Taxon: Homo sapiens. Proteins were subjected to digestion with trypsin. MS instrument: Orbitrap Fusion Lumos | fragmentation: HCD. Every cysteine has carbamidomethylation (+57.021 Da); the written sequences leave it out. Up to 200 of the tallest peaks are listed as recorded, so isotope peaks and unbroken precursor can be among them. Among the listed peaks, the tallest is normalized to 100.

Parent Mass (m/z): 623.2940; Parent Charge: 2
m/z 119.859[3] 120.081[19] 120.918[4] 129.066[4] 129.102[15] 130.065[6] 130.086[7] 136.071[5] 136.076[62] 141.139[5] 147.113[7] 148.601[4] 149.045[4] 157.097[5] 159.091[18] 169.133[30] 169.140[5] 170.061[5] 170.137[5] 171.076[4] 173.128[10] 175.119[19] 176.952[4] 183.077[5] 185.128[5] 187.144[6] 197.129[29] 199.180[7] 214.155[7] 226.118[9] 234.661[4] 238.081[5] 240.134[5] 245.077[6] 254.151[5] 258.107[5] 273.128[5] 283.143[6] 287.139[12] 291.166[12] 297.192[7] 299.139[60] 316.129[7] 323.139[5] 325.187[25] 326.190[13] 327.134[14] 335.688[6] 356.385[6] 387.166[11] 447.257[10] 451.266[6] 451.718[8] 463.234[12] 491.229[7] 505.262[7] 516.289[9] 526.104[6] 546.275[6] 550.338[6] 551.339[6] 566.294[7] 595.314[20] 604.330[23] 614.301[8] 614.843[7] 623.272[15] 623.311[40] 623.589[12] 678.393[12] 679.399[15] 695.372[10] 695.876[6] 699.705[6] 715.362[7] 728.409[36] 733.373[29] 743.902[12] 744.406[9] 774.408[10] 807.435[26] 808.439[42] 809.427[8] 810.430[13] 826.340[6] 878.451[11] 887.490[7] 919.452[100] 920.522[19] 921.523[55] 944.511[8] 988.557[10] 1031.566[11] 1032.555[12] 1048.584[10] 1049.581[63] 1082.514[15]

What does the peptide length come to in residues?
10 residues long.

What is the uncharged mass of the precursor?
Take the m/z, subtract 1.00728, multiply what remains by 2, and you get 1244.573 Da.

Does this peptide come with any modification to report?
Negative.

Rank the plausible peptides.
YYWEVDVSGK
Confidence: 99%

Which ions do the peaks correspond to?
919.45 = y8; 136.08 = Y immonium; 299.14 = a2; 733.37 = y7; 604.33 = y6; 159.09 = W immonium; 129.10 = y1-H2O; 1082.51 = y9; 327.13 = b2; 291.17 = y3; 451.72 = y8-NH3++; 505.26 = y5; 147.11 = y1; 715.36 = y7-H2O; 130.09 = y1-NH3

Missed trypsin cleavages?
Missed cleavages: none.

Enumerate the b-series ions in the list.
b2.